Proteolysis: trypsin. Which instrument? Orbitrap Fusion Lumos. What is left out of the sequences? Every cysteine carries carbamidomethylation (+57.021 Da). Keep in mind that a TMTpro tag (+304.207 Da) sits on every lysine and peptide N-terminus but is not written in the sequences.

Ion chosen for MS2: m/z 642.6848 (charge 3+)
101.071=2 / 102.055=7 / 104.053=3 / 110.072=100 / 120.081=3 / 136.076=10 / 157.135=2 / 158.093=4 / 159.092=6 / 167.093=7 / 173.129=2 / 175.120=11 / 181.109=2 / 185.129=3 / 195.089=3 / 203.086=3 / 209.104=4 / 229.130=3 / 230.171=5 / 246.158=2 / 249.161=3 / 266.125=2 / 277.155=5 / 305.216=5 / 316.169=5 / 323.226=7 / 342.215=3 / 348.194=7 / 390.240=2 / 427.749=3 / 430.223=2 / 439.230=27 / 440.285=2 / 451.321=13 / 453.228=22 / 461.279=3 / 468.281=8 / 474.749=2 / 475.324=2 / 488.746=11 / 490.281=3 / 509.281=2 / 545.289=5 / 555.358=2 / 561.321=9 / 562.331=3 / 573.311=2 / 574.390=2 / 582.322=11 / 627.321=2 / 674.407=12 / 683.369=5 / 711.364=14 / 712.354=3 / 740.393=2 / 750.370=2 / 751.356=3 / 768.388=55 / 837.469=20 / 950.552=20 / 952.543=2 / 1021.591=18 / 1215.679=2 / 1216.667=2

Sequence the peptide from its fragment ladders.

The neutral mass is 1925.033 Da for the 3+ precursor at m/z 642.6848.

y ladder, starting at 19.018 for water plus a proton, read from the C-terminus:
y1 175.120: +156.102 = R
y2 246.158: +71.038 = A
y4 490.281: +244.123 = tentatively F + P, or L/I + M, order unknown
y5 561.321: +71.040 = A
y6 674.407: +113.086 = L/I
y7 837.469: +163.062 = Y
y8 950.552: +113.083 = L/I
y9 1021.591: +71.039 = A
y11 1215.679: +194.088 = tentatively G + H, or P + P, order unknown
Interval from the last y ion to the full peptide (MH+): 710.36 = a gap (residues unknown)

b ions in order from the N-terminus, measured from a proton (1.007):
b1 468.281: +467.274 = Y with the terminal +304.21
b2 582.322: +114.041 = N
b3 711.364: +129.042 = E
b4 768.388: +57.024 = G

Between the cleavages of b 768.388 and y 1021.591, by the precursor mass: 137.07 = H

These singly charged ions give only part of the sequence: YNEGHALYLA[244.123 Da]AR. Each L may be isoleucine.

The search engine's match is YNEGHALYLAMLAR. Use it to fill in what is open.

244.123 Da is ML, whose residues add up to 244.125.
Total: 1925.015 Da calculated, 1925.033 Da from the precursor.

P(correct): 99%
Peak assignments: immonium E at 102.055, immonium M at 104.053, immonium H at 110.072, immonium Y at 136.076, int. AL-CO at 157.135, y1-NH3+ at 158.093, int. GH-CO at 167.093, y1+ at 175.120, int. HA-CO at 181.109, int. AL at 185.129, int. GH at 195.089, int. AM at 203.086, int. HA at 209.104, y2-NH3+ at 229.130, y2+ at 246.158, int. LY-CO at 249.161, int. GHA at 266.125, int. LY at 277.155, intact tag at 305.216, int. LAM at 316.169, y3-NH3+ at 342.215, int. ALY at 348.194, int. LYL at 390.240, a1+ at 440.285, b5++ at 453.228, int. ALYL at 461.279, b1+ at 468.281, b6++ at 488.746, y4+ at 490.281, b7++ at 545.289, y5+ at 561.321, b2+ at 582.322, y6+ at 674.407, b9++ at 683.369, b3+ at 711.364, a4+ at 740.393, b4-H2O+ at 750.370, b4-NH3+ at 751.356, b4+ at 768.388, y7+ at 837.469, y8+ at 950.552, y9+ at 1021.591, y11+ at 1215.679